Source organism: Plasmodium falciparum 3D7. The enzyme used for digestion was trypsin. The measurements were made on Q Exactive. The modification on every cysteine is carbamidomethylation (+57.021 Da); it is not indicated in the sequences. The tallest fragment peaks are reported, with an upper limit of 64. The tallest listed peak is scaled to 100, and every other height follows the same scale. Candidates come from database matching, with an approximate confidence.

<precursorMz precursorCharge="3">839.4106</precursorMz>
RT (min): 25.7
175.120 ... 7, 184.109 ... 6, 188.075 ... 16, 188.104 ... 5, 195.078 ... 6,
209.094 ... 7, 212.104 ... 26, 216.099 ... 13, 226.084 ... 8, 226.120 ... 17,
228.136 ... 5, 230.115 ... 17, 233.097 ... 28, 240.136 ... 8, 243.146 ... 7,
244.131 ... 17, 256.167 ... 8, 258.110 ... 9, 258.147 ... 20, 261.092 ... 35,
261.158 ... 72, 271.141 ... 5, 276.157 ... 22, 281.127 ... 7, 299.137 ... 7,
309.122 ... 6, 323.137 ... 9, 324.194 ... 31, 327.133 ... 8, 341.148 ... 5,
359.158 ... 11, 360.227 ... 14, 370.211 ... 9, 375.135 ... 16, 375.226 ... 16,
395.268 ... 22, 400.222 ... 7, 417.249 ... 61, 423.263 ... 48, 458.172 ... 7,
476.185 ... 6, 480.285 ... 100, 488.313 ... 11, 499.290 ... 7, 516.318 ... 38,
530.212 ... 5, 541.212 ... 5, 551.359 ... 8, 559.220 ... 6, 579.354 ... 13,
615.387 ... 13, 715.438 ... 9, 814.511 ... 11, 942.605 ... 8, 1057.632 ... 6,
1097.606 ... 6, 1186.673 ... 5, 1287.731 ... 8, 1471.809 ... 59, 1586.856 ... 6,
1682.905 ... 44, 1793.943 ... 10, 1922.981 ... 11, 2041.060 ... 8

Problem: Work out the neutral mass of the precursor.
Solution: Subtract 1.00728 from the m/z and multiply the result by 3: 2515.210 Da.

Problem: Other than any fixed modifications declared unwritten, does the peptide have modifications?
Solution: Modifications to report: none.

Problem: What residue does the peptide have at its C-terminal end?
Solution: It is lysine (K).

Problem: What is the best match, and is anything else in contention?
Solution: MENTTQEPNPSTEDKVNLLVEK - 99%

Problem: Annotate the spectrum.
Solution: 276.157 = y2, 375.226 = y3, 488.313 = y4, 715.438 = y6, 814.511 = y7, 942.605 = y8, 1057.632 = y9, 1186.673 = y10, 1287.731 = y11, 1471.809 = y13, 1682.905 = y15, 2041.060 = y18, 261.092 = b2, 375.135 = b3, 476.185 = b4, 258.147 = y2-H2O, 1793.943 = y16-H2O, 1922.981 = y17-NH3, 458.172 = b4-H2O, 559.220 = b5-H2O, 233.097 = a2, 281.127 = NPS-H2O internal, 299.137 = NPS internal, 323.137 = EPN-H2O internal, 341.148 = EPN internal, 359.158 = TQE internal, 530.212 = PSTED internal